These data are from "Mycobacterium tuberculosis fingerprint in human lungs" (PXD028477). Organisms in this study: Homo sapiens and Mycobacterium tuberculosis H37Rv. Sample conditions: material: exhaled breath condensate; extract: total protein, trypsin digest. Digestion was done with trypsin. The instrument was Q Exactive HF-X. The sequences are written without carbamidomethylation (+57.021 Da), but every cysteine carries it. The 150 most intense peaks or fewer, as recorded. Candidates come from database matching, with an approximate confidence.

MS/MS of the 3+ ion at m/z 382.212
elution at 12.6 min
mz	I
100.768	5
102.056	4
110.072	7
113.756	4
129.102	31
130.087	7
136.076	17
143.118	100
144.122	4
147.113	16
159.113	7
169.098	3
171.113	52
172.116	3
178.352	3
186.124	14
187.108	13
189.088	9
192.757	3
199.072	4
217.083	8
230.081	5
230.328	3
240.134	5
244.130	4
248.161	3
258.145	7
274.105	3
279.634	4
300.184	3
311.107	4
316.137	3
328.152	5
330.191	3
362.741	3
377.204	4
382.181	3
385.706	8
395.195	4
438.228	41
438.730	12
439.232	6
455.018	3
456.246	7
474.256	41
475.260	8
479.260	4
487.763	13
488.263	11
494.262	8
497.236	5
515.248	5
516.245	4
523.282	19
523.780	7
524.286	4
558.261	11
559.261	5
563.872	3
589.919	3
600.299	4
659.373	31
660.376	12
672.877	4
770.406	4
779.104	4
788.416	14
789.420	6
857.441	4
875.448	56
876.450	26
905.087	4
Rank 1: VAVSEGKPTEK
Estimated confidence: 0.99
Molecular formula: C49H85N13O18; Calculated mass: 1143.6136 Da; Explained intensity: 81%; Bonds covered: 8 of 10; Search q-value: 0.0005; Measured neutral mass: 1143.614 Da; Termini: one end was not made by the enzyme; Residues whose order the peaks leave open: G6-K7, T9-E10
Peak labels:
E immonium 102.056
y(1)-H2O 129.102
y(1)-NH3 130.087
a(2) 143.118
a(2) 13C 144.122
y(1) 147.113
int(VS-CO) 159.113
int(VS-H2O) 169.098
b(2) 171.113
b(2) 13C 172.116
int(GK) 186.124
int(VS) 187.108
int(SE-CO) 189.088
int(SE-H2O) 199.072
int(SE) 217.083
y(2)-H2O 258.145
int(SEG) 274.105
int(PTE) 328.152
y(6) 2+ 330.191
y(3) 377.204
y(7)-H2O 2+ 385.706
y(8) 2+ 438.228
y(8) 2+ 13C 438.730
y(8) 2+ 13C2 439.232
y(4)-H2O 456.246
y(4) 474.256
y(4) 13C 475.260
y(9) 2+ 487.763
y(9) 2+ 13C 488.263
y(10) 2+ 523.282
y(10) 2+ 13C 523.780
y(10) 2+ 13C2 524.286
y(6) 659.373
y(6) 13C 660.376
y(7)-H2O 770.406
y(7) 788.416
y(7) 13C 789.420
y(8)-H2O 857.441
y(8) 875.448
y(8) 13C 876.450